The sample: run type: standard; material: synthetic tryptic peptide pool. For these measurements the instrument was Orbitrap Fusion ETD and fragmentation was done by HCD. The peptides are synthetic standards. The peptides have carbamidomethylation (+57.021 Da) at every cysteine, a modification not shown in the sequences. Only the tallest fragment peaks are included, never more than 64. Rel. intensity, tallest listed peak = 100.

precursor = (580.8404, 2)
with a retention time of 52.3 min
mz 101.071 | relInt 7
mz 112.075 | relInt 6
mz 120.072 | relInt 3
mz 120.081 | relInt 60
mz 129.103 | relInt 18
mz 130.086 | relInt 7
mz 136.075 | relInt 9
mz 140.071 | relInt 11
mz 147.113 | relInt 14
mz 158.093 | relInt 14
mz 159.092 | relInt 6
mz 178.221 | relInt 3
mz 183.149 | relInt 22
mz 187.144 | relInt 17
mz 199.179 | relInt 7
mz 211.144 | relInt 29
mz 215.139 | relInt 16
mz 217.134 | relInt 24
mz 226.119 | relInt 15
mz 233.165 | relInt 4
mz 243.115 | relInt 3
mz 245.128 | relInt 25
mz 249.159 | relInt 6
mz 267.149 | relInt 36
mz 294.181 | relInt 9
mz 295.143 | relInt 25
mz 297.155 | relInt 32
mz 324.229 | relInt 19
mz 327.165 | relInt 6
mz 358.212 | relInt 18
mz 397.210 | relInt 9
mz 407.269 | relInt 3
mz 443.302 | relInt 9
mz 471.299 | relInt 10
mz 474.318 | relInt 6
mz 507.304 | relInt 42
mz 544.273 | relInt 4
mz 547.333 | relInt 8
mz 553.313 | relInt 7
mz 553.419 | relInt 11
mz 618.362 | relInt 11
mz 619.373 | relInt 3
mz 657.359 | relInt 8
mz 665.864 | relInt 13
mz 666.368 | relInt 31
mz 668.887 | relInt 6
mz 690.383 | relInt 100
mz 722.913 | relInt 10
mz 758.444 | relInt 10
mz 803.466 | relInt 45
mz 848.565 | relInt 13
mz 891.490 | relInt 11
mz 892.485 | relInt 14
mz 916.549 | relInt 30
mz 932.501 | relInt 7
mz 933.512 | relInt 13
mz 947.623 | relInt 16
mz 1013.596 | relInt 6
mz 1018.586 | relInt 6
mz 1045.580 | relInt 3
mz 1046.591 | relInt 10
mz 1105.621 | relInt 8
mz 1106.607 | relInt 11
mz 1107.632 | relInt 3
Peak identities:
120.081 → Imm-F
129.103 → y1-H2O
130.086 → y1-NH3
147.113 → y1
183.149 → int(PI-CO)
211.144 → int(PI)
217.134 → a2
245.128 → b2
294.181 → y2
324.229 → int(PIL)
358.212 → b3
397.210 → int(LPGE)
407.269 → y3
443.302 → a4
471.299 → b4
507.304 → y9 2+
544.273 → int(PGEIF)
690.383 → y6
803.466 → y7
916.549 → y8
1013.596 → y9
Likeliest peptide: FPILPGEIFK [0.99]
PTMs: none | Chemical formula: C59H89N11O13 | Calculated mass: 1159.6641 Da | Error: +1.8 ppm | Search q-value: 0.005 | Neutral mass: 1159.666 Da | Peptide ends: one end was not made by the enzyme | Order not shown by the fragments: P5-E7